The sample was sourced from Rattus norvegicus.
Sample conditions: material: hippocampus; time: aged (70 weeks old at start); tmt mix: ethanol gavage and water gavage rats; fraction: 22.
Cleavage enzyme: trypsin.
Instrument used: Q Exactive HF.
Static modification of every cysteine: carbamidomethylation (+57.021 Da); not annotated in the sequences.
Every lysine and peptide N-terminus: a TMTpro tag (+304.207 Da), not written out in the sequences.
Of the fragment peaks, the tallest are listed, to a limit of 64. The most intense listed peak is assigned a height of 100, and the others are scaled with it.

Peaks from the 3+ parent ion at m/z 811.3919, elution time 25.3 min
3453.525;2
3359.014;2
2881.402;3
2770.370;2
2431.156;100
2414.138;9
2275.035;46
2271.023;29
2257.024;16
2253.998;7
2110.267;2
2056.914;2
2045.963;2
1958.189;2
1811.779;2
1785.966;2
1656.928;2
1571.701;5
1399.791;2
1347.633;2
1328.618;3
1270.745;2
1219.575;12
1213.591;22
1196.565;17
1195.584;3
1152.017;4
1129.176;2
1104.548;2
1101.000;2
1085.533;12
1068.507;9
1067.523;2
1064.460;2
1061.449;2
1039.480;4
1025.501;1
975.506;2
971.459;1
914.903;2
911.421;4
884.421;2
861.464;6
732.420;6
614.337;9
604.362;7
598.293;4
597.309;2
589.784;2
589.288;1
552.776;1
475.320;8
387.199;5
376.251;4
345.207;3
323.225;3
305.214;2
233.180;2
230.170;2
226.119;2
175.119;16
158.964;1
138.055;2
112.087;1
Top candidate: AVEQENEDQPSSAEARPDR
Confidence: 99%
Mods: only the fixed ones
Elemental formula: C92[13C]7H159N29[15N]2O40
Theoretical neutral mass: 2431.1536 Da
Share of listed intensity explained: 39%
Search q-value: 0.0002
Neutral mass: 2431.154 Da
Annotated peaks: 1213.591 y11, 1196.565 y11-17, 175.119 y1, 1219.575 b8, 1085.533 y10, 1068.507 y10-17, 614.337 y5, 475.320 b2, 604.362 b3, 732.420 b4, 861.464 b5, 1571.701 y14, 387.199 y3, 376.251 b1, 598.293 y11-18(2+), 1195.584 y11-18, 1328.618 y12, 2056.914 y18, 2045.963 b16, 1104.548 b7, 884.421 y8-17, 914.903 y16(2+), 1347.633 b9, 305.214 intact tag, 1811.779 y16-17, 1067.523 y10-18, 975.506 b6, 597.309 y5-17, 112.087 R-17 immonium, 971.459 y9-17